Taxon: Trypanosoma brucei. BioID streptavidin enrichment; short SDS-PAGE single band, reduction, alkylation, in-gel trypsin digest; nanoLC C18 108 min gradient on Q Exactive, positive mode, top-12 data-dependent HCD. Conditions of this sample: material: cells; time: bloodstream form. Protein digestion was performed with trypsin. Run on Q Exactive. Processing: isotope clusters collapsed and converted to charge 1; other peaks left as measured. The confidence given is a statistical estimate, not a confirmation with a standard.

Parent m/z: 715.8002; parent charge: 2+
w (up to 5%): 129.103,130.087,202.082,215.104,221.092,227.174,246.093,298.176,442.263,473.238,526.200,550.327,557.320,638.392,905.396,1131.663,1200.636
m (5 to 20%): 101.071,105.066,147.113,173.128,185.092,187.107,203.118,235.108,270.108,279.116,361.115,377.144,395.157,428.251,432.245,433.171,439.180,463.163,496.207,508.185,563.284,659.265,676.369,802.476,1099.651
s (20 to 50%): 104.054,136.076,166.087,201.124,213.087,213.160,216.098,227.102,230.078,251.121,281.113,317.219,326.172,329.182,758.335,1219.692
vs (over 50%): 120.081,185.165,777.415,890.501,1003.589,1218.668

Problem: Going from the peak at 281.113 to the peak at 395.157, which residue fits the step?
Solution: Peak-to-peak difference 114.044; matches asparagine (N), residue mass 114.043.

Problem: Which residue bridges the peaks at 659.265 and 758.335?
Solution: They sit 99.070 apart, and that matches valine (V) (residue mass 99.068).

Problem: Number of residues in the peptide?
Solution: It has 12 residues.

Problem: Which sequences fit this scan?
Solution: YGPDPEVFMNDF, 99%

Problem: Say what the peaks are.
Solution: 166.09 -> y_1 | 281.11 -> y_2 | 395.16 -> y_3 | 526.20 -> y_4 | 221.09 -> b_2 | 433.17 -> b_4 | 659.27 -> b_6 | 758.34 -> b_7 | 905.40 -> b_8 | 377.14 -> y_3-H2O | 508.19 -> y_4-H2O | 270.11 -> int GPD | 326.17 -> int PEV | 361.12 -> int MND | 439.18 -> int PDPE | 473.24 -> int PEVF | 104.05 -> imm. M | 120.08 -> imm. F | 136.08 -> imm. Y